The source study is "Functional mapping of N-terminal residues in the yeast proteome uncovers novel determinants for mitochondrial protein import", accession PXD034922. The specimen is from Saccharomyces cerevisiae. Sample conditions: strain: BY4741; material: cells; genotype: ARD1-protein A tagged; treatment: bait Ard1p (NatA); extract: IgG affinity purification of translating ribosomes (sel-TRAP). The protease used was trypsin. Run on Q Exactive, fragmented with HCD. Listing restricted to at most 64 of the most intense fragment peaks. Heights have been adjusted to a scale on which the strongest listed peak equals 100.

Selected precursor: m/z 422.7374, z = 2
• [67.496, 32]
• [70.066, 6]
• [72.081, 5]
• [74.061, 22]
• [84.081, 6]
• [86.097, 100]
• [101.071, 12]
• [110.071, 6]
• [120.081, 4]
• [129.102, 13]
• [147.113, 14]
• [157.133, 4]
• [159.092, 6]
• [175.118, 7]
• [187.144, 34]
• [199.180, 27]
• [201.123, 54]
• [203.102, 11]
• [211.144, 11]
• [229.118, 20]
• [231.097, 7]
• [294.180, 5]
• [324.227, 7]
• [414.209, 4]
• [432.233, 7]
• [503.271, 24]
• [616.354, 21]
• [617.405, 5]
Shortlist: {"DLLAAWR": 0.95}
Calculated mass: 843.4603 Da
From protein: ATP-dependent DNA helicase RRM3 (RRM3, P38766)
Protein positions: 323-329
Taxon: Saccharomyces cerevisiae
Neutral mass: 843.460 Da
Stretches of unproven order: D1-L2, A5-W6
Fragment matches:
• [67.496, 32] (none)
• [70.066, 6] (none)
• [72.081, 5] (none)
• [74.061, 22] (none)
• [84.081, 6] (none)
• [86.097, 100] (L/I immonium)
• [101.071, 12] (none)
• [110.071, 6] (none)
• [120.081, 4] (none)
• [129.102, 13] (none)
• [147.113, 14] (none)
• [157.133, 4] (none)
• [159.092, 6] (W immonium)
• [175.118, 7] (y1)
• [187.144, 34] (none)
• [199.180, 27] (none)
• [201.123, 54] (a2)
• [203.102, 11] (none)
• [211.144, 11] (none)
• [229.118, 20] (b2)
• [231.097, 7] (none)
• [294.180, 5] (none)
• [324.227, 7] (none)
• [414.209, 4] (none)
• [432.233, 7] (y3)
• [503.271, 24] (y4)
• [616.354, 21] (y5)
• [617.405, 5] (none)